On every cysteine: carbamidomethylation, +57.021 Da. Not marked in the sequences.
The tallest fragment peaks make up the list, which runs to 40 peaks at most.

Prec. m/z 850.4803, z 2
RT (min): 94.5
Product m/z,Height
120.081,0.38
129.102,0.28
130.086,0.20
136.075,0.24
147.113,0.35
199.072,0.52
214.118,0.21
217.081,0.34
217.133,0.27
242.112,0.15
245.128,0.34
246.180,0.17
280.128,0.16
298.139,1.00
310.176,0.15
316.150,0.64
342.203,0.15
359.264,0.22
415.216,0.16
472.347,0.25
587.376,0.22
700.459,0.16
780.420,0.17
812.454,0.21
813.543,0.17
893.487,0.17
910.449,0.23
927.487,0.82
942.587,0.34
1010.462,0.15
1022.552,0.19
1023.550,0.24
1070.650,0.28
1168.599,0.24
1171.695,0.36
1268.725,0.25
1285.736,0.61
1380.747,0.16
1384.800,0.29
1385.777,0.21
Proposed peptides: {"ESVVNTQELLDLLVK": "99%"}
Formula: C75H130N18O26
Calculated mass: 1698.9404 Da
Precursor error: +3.3 ppm
Bond coverage: 13 of 14
Neutral mass: 1698.946 Da
Order not shown by the fragments: E1-S2
Fragment annotation: {"y1-H2O": 129.102, "y1-NH3": 130.086, "y1": 147.113, "b2-H2O": 199.072, "int VN": 214.118, "b2": 217.081, "y2": 246.180, "b3-H2O": 298.139, "b3": 316.150, "int LLD": 342.203, "y3": 359.264, "b4": 415.216, "y4": 472.347, "y5": 587.376, "y6": 700.459, "y7": 813.543, "y8": 942.587, "y9": 1070.650, "y10": 1171.695, "y11": 1285.736, "y12": 1384.800}

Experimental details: The proteins had been digested by trypsin. The peptide ions were fragmented by HCD; the mass spectrometer was Q Exactive HF-X.